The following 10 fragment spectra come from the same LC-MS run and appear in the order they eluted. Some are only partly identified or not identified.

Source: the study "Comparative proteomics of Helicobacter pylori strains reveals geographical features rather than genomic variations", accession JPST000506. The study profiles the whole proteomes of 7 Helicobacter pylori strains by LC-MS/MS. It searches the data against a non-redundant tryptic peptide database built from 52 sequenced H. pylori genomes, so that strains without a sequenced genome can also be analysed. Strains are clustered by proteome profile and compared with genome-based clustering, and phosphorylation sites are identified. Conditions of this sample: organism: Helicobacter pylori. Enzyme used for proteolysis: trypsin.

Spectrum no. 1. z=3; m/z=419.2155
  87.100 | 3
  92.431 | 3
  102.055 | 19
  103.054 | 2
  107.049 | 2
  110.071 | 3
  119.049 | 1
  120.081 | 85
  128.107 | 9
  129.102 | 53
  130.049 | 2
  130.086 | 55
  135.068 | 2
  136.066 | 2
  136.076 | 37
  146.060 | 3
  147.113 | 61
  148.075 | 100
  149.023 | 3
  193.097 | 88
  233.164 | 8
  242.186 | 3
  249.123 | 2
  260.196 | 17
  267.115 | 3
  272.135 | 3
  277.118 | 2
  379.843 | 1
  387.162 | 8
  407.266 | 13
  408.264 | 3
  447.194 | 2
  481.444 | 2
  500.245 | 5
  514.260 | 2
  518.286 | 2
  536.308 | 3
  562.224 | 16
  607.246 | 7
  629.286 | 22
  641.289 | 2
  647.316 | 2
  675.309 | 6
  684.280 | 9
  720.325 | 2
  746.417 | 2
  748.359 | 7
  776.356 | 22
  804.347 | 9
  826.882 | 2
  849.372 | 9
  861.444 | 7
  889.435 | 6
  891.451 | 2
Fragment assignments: 147.113 is y1; 260.196 is y2; 407.266 is y3; 536.308 is y4; 607.246 is b4; 720.325 is b5; 849.372 is b6; 129.102 is y1-18; 130.086 is y1-17; 242.186 is y2-18; 746.417 is y6-18; 193.097 is a1; 249.123 is int EF-28; 272.135 is int DR; 277.118 is int EF; 387.162 is int DRD; 500.245 is int DRDL; 514.260 is int RDLE; 102.055 is imm. E; 120.081 is imm. F; 136.076 is imm. Y
Ranking:
  [Carbamidomethyl]-YDRDLEFLK (0.50)
  YD[Carbamidomethyl]RDLEFLK (0.10)
  YDRD[Carbamidomethyl]LEFLK (0.10)
The fragments leave the site open.

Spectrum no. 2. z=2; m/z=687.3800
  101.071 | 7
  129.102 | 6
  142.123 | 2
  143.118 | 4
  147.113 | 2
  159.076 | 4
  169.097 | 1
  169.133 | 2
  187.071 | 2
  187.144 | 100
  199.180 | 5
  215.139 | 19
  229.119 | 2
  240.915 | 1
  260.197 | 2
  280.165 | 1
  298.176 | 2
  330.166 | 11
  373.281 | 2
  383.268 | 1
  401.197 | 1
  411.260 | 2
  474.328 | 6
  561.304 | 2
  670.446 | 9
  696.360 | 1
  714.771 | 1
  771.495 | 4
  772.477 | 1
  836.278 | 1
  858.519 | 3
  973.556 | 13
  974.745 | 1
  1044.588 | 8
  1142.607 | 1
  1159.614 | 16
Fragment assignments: 147.113 is y1; 260.197 is y2; 373.281 is y3; 474.328 is y4; 670.446 is y6; 771.495 is y7; 858.519 is y8; 973.556 is y9; 1044.588 is y10; 1159.614 is y11; 215.139 is b2; 330.166 is b3; 401.197 is b4; 129.102 is y1-18; 1142.607 is y11-17; 187.144 is a2; 159.076 is int DA-28; 187.071 is int DA; 229.119 is int ID; 280.165 is int TPV-18; 298.176 is int TPV; 411.260 is int PVTL
Ranking:
  TIDAN[Deamidated]STPVTLLK (0.99)

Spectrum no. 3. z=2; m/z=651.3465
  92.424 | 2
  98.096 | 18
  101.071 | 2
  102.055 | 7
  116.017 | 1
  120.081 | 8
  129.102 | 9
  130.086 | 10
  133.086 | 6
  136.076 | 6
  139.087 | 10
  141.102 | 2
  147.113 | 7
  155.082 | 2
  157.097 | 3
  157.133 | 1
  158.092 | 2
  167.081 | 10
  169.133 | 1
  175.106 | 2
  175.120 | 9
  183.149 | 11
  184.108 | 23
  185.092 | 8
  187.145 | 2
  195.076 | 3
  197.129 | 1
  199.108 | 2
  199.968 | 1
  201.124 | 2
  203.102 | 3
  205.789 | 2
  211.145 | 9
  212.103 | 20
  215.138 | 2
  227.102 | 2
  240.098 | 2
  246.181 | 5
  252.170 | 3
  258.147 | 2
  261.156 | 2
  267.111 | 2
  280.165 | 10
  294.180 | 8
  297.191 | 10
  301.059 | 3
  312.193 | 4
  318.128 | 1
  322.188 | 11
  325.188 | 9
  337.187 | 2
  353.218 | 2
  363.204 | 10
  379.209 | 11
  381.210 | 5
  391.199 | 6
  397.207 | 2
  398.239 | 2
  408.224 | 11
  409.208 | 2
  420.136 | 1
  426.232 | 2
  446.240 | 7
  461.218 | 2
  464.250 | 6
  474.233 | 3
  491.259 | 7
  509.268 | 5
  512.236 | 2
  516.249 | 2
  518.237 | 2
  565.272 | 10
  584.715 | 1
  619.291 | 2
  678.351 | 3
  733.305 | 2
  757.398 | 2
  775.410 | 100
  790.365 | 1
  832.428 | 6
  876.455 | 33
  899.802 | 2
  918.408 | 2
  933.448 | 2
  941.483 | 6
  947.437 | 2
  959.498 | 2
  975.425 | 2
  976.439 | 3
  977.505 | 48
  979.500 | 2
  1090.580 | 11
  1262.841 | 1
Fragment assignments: 175.120 is y1; 322.188 is y2; 379.209 is y3; 565.272 is y5; 678.351 is y6; 775.410 is y7; 876.455 is y8; 977.505 is y9; 1090.580 is y10; 212.103 is b2; 325.188 is b3; 426.232 is b4; 158.092 is y1-17; 757.398 is y7-18; 959.498 is y9-18; 408.224 is b4-18; 509.268 is b5-18; 184.108 is a2; 297.191 is a3; 398.239 is a4; 175.106 is int TT-28; 183.149 is int PL-28; 185.092 is int TT-18; 187.145 is int LT-28; 197.129 is int LT-18; 199.108 is int TP; 203.102 is int TT; 211.145 is int PL; 215.138 is int LT; 294.180 is int PLT-18; 312.193 is int PLT; 397.207 is int PIGE; 102.055 is imm. E; 120.081 is imm. F
Ranking:
  [Carbamidomethyl]-GPLTTPIGEGFR (0.70)

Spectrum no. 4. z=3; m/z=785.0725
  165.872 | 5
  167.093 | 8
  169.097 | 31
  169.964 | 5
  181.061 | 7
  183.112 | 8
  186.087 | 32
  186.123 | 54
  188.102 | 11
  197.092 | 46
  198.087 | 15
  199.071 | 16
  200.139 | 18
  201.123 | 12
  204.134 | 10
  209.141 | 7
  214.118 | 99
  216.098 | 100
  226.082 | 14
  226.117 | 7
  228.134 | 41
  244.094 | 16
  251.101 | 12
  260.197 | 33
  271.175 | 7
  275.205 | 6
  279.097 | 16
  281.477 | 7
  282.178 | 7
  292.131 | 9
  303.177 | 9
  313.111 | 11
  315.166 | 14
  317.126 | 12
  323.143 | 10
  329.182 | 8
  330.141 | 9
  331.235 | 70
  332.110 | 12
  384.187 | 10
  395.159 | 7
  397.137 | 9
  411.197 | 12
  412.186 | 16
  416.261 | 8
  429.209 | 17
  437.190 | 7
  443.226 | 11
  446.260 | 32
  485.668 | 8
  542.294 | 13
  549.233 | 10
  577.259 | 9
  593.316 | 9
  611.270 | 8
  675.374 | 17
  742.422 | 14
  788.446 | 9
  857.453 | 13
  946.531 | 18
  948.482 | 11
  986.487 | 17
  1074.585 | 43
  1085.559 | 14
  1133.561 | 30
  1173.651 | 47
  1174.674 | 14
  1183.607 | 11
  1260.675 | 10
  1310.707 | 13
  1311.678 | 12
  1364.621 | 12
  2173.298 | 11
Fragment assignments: 260.197 is y2; 331.235 is y3; 446.260 is y4; 675.374 is y6; 788.446 is y7; 946.531 is y9; 1074.585 is y10; 1173.651 is y11; 1310.707 is y12; 214.118 is b2; 315.166 is b3; 429.209 is b4; 542.294 is b5; 329.182 is y6-18^2; 197.092 is b2-17; 411.197 is b4-18; 412.186 is b4-17; 186.123 is a2; 186.087 is int NA; 188.102 is int NT-28; 198.087 is int NT-18; 200.139 is int NI-28; 216.098 is int NT; 228.134 is int NI; 244.094 is int QN[Deamidated]; 317.126 is int NAM; 330.141 is int NTN; 443.226 is int NTNI
Ranking:
  VNTNINAMNAHVQSALTQN[Deamidated]ALK (0.98)

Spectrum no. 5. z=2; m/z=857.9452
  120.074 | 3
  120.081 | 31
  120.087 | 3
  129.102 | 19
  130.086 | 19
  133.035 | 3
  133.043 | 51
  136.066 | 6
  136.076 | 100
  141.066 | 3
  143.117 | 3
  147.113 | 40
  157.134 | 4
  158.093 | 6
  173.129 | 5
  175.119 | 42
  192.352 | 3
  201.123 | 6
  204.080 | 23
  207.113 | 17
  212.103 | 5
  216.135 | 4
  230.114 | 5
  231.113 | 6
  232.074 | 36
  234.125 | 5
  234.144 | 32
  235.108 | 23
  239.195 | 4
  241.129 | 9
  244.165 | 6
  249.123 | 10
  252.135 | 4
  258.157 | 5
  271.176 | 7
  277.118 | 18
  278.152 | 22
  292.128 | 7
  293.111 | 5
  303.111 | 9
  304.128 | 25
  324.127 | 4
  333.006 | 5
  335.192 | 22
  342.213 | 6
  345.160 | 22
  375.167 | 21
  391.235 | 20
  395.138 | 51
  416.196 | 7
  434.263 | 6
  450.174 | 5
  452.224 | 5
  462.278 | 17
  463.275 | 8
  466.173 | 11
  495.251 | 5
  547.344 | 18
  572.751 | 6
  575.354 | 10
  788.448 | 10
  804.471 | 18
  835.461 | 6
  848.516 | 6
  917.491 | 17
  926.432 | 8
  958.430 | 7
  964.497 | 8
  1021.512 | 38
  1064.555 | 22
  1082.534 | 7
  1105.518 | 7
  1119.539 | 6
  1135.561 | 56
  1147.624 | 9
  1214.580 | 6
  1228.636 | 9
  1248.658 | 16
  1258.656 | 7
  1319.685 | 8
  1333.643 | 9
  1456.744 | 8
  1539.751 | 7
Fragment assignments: 175.119 is y1; 788.448 is y7; 917.491 is y8; 1064.555 is y9; 1456.744 is y12; 258.157 is b2; 926.432 is b7; 1082.534 is b9; 1539.751 is b13; 158.093 is y1-17; 271.176 is y2-17; 342.213 is y3-17; 241.129 is b2-17; 345.160 is int C[Carbamidomethyl]IA; 120.081 is imm. F; 133.043 is imm. C(cam); 136.076 is imm. Y
Ranking:
  TRTQYFEGVC[Carbamidomethyl]IAIR with an M+1 precursor (0.75)

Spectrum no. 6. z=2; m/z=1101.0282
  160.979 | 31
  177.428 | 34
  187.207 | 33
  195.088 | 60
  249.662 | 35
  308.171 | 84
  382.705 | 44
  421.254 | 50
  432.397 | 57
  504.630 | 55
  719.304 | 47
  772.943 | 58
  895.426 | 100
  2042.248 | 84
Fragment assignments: 895.426 is y9; 195.088 is b2; 308.171 is b3; 421.254 is b4
Ranking:
  GHLILGEVEQDN[Deamidated]GVFESSGGR (0.60)

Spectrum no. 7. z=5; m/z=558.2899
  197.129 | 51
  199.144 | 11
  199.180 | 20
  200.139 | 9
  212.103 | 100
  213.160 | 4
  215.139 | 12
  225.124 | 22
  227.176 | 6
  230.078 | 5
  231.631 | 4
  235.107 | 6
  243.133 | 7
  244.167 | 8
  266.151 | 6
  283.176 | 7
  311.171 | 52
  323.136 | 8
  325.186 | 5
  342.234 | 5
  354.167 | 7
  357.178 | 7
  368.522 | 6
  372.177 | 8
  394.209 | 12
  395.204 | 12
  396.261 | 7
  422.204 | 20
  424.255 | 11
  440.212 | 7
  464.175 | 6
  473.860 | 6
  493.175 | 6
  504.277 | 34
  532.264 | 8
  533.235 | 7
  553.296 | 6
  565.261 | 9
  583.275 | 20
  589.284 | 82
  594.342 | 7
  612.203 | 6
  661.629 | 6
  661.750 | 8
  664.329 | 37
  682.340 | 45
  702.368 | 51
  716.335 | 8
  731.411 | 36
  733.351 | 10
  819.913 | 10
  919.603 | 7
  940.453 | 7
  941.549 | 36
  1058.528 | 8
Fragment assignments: 395.204 is y3; 532.264 is y4; 589.284 is y5; 702.368 is y6; 1058.528 is y9; 940.453 is y17^2; 243.133 is b2; 372.177 is b3; 583.275 is b5; 682.340 is b6; 225.124 is b2-18; 354.167 is b3-18; 565.261 is b5-18; 664.329 is b6-18; 215.139 is a2; 311.171 is int PNV; 357.178 is int ENI; 424.255 is int PNVI; 440.212 is int EPNV
Ranking:
  ELEPNVILGAN[Deamidated]GIDRHENIIGHGYR (0.80)
  ELEPNVILGANGIDRHEN[Deamidated]IIGHGYR (0.05)

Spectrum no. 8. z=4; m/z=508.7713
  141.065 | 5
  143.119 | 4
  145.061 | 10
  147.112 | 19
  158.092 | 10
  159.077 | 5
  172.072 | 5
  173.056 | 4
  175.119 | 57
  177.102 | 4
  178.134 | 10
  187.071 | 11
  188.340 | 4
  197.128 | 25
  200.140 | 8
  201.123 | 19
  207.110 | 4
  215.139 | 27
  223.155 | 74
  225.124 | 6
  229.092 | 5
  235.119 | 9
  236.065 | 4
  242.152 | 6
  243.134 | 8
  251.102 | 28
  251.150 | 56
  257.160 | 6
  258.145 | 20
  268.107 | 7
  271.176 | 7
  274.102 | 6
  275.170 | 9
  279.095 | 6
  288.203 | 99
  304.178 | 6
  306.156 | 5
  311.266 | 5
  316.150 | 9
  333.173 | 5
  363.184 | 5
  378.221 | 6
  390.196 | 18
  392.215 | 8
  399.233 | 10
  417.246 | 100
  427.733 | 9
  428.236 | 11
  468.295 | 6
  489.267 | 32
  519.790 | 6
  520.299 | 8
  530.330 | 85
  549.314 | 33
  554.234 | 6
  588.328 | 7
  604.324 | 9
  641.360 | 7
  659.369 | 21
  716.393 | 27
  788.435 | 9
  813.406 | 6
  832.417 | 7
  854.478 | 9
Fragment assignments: 175.119 is y1; 288.203 is y2; 417.246 is y3; 530.330 is y4; 659.369 is y5; 716.393 is y6; 251.150 is b2; 549.314 is b5; 392.215 is b7^2; 427.733 is b8^2; 519.790 is b10^2; 158.092 is y1-17; 271.176 is y2-17; 399.233 is y3-18; 641.360 is y5-18; 813.406 is y7-18; 304.178 is b3-18; 223.155 is a2; 145.061 is int N[Deamidated]G-28; 159.077 is int GE-28; 173.056 is int N[Deamidated]G; 187.071 is int GE; 215.139 is int EI-28; 225.124 is int EI-18; 235.119 is int PH; 243.134 is int EI; 251.102 is int YN[Deamidated]-28; 279.095 is int YN[Deamidated]; 306.156 is int PHA
Ranking:
  HIANIPHAIAYN[Deamidated]GEIEIR (0.90)

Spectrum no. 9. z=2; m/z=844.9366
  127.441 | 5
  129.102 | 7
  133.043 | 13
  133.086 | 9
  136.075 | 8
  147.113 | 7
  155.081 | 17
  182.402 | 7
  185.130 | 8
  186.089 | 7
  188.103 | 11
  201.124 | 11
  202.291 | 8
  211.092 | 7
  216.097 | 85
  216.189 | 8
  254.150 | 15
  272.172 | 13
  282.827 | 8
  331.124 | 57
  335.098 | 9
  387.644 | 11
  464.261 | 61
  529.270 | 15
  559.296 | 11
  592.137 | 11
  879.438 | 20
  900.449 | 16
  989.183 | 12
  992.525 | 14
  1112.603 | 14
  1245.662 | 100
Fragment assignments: 464.261 is y4; 879.438 is y9; 992.525 is y10; 1245.662 is y13; 216.097 is b2; 331.124 is b3; 188.103 is a2; 155.081 is int PG; 254.150 is int PGV
Ranking:
  NTDIPGVIGSVGN[Deamidated]AFAR (0.70)

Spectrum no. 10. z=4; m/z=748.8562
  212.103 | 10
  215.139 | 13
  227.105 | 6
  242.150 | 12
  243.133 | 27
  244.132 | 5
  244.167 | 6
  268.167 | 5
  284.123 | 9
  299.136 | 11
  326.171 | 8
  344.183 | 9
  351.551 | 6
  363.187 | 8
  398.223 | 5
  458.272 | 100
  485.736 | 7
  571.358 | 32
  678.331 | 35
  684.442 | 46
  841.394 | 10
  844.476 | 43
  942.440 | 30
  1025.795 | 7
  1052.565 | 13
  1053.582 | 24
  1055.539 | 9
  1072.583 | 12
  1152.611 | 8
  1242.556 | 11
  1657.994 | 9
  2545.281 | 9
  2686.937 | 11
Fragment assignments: 363.187 is y3; 678.331 is y6; 841.394 is y7; 942.440 is y8; 1242.556 is b11; 244.132 is y2-18
Ranking:
  SLQNMTHSTQNPNSPEGLLTYSLDTDK with an M+1 precursor (0.60)